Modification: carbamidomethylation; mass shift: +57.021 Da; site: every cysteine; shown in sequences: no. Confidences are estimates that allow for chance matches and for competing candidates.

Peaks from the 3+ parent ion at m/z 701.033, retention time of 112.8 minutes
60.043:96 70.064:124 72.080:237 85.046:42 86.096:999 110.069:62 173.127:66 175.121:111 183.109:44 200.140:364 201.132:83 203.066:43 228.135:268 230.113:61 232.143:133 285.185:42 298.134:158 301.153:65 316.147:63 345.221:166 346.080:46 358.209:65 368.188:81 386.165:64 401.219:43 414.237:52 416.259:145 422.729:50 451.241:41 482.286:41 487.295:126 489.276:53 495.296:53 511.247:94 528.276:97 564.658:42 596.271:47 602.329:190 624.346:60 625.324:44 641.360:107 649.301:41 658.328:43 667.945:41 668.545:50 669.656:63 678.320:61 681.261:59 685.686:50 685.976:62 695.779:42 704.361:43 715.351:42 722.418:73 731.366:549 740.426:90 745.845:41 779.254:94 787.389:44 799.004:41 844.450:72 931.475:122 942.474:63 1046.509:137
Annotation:
y1+ +R: 175.121
y2+ +G: 232.143
y3+ +L: 345.221
y4+ +A: 416.259
y5+ +A: 487.295
y6+ +D: 602.329
y7+ +E: 731.366
y8+ +I: 844.450
y8++: 422.729
y9+ +S: 931.475
y10+ +D: 1046.509
y19+++: 625.324
b2+ +NI: 228.135
b6+: 528.276
b7+ +I: 641.360
b8+ +V: 740.426
b10+ +SD: 942.474
b4-H2O+: 368.188
b6-NH3+: 511.247
b7-NH3+: 624.346
b8-H2O+: 722.418
a2+: 200.140
SD internal: 203.066
TGA internal: 230.113
SDL internal: 316.147
immonium S: 60.043
immonium V: 72.080
immonium L/I: 86.096
Assignment: NITGAAIVSDLDSIEDAALGR
Probability correct: 99%
Other candidates: n/a
Elemental formula: C88H149N25O34; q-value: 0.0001; Measured neutral mass: 2100.077 Da; Stretches of unproven order: N1-I2, T3-A6, S9-D10

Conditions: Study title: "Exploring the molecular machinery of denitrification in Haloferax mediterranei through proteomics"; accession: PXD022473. The sample is from Haloferax mediterranei ATCC 33500. Experimental condition: strain: R-4 (ATCC 33500); material: membrane fraction (detergent micelles); genotype: wild type; treatment: anaerobic with 50 mM nitrate (denitrifying); time: 6 days anaerobic incubation; medium: 20% salt water with 0.5% yeast extract; extract: Triton X-100 solubilised membrane proteins; method: reversed-phase peptide LC, positive ESI QTOF, Auto MS/MS. The digestion used trypsin. Fragmentation type: CID.